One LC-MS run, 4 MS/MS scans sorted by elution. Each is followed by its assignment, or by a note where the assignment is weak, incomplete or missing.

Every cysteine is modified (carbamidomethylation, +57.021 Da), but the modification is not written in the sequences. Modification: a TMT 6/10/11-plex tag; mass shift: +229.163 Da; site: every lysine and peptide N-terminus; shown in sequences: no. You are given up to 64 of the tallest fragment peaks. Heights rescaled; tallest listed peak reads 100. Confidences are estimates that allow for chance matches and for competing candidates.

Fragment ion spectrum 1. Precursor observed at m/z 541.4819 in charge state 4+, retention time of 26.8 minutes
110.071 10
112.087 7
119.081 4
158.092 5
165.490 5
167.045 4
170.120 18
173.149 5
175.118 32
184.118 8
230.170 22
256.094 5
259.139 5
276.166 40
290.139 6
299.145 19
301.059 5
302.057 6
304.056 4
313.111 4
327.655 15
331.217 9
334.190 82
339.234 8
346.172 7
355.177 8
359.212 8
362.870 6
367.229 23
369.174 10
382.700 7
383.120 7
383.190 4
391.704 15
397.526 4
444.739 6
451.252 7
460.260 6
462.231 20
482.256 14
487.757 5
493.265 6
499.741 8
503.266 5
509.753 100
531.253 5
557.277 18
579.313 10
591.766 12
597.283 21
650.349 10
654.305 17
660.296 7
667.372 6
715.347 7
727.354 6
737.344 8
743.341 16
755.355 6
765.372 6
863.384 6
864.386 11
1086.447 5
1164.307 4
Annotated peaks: 175.118 (y(1)), 331.217 (y(2)), 667.372 (y(6)), 334.190 (y(6)^2+), 391.704 (y(7)^2+), 499.741 (y(9)^2+), 367.229 (b(1)), 184.118 (b(1)^2+), 482.256 (b(2)), 597.283 (b(3)), 299.145 (b(3)^2+), 654.305 (b(4)), 327.655 (b(4)^2+), 755.355 (b(5)), 158.092 (y(1)-NH3), 451.252 (y(3)-NH3), 579.313 (y(5)-NH3), 650.349 (y(6)-NH3), 765.372 (y(7)-NH3), 383.190 (y(7)-NH3^2+), 591.766 (y(11)-H3PO4^2+), 290.139 (b(3)-H2O^2+), 737.344 (b(5)-H2O), 369.174 (b(5)-H2O^2+), 339.234 (a(1)), 727.354 (a(5)), 110.071 (Imm-H), 112.087 (Imm-R-NH3), 230.170 (tag ion)
Best hit: HDDGTQS[+79.9663]DSEN[+0.9840]AGAHRR, medium

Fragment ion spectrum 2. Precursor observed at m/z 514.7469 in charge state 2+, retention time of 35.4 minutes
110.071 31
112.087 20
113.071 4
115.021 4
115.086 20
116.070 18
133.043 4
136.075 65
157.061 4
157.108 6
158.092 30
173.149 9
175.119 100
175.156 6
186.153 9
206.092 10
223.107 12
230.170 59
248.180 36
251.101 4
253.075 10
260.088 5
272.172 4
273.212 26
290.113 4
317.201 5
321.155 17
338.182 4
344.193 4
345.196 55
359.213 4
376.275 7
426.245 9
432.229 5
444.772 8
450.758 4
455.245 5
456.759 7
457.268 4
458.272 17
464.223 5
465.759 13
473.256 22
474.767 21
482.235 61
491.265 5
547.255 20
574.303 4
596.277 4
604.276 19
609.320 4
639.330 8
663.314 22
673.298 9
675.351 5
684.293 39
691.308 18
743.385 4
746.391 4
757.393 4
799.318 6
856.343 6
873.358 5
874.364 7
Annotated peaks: 175.119 (y(1)), 338.182 (y(2)), 482.235 (y(4)), 684.293 (y(6)), 345.196 (b(1)), 432.229 (b(2)), 547.255 (b(3)), 604.276 (b(4)), 691.308 (b(5)), 157.108 (y(1)-H2O), 158.092 (y(1)-NH3), 321.155 (y(2)-NH3), 464.223 (y(4)-H2O), 673.298 (b(5)-H2O), 317.201 (a(1)), 663.314 (a(5)), 223.107 (int(SY-CO)), 251.101 (int(SY)), 260.088 (int(SDG)), 112.087 (Imm-R-NH3), 136.075 (Imm-Y), 230.170 (tag ion)
Best hit: N[+0.9840]SDGSYR, high

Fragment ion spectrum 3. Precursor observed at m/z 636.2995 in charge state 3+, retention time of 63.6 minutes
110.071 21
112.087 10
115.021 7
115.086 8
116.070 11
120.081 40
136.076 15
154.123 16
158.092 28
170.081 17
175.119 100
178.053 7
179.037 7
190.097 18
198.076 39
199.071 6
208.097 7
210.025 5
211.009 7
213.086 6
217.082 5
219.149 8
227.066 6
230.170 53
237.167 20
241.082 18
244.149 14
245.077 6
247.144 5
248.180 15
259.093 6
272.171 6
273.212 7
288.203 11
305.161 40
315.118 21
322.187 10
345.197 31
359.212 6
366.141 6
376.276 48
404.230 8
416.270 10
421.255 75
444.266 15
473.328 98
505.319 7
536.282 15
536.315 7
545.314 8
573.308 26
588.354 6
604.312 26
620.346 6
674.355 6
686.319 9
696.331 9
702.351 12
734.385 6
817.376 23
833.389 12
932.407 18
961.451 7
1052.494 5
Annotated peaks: 376.276 (y(1)), 473.328 (y(2)), 237.167 (y(2)^2+), 588.354 (y(3)), 345.197 (b(1)), 444.266 (b(2)), 573.308 (b(3)), 702.351 (b(4)), 817.376 (b(5)), 932.407 (b(6)), 416.270 (a(2)), 545.314 (a(3)), 674.355 (a(4)), 230.170 (tag ion)
Best hit: DVEEDN[+0.9840]EEEDPK, fairly high

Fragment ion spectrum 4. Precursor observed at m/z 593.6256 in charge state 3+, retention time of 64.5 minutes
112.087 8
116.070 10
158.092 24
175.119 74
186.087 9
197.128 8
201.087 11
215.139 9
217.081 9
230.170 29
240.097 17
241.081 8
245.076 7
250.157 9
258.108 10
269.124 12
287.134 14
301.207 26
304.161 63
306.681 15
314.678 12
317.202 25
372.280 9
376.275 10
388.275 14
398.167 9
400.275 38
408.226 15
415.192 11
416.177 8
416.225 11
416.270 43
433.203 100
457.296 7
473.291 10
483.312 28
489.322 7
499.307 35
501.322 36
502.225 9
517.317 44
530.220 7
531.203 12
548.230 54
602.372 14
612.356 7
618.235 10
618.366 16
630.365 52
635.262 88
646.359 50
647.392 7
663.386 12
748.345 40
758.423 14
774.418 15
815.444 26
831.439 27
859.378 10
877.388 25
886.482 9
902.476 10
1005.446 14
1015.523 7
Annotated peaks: 175.119 (y(1)), 304.161 (y(2)), 433.203 (y(3)), 548.230 (y(4)), 635.262 (y(5)), 748.345 (y(6)), 877.388 (y(7)), 1005.446 (y(9)), 317.202 (b(1)), 416.270 (b(2)), 517.317 (b(3)), 646.359 (b(4)), 774.418 (b(5)), 831.439 (b(6)), 902.476 (b(7)), 158.092 (y(1)-NH3), 287.134 (y(2)-NH3), 415.192 (y(3)-H2O), 416.177 (y(3)-NH3), 530.220 (y(4)-H2O), 531.203 (y(4)-NH3), 618.235 (y(5)-NH3), 859.378 (y(7)-H2O), 499.307 (b(3)-H2O), 388.275 (a(2)), 489.322 (a(3)), 618.366 (a(4)), 186.087 (int(QG)), 201.087 (int(AE)), 217.081 (int(N[+0.9840]E-CO)), 240.097 (int(EQ-H2O)), 245.076 (int(N[+0.9840]E)), 258.108 (int(EQ)), 112.087 (Imm-R-NH3), 230.170 (tag ion)
Best hit: SVTEQGAELSN[+0.9840]EER, high

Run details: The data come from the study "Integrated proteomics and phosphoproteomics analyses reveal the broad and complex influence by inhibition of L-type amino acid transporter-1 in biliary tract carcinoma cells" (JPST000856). Species: Homo sapiens. The sample: strain: KKU-055; material: biliary tract cancer cells; extract: whole proteome. Proteolysis was carried out with trypsin. MS/MS acquired on Q Exactive.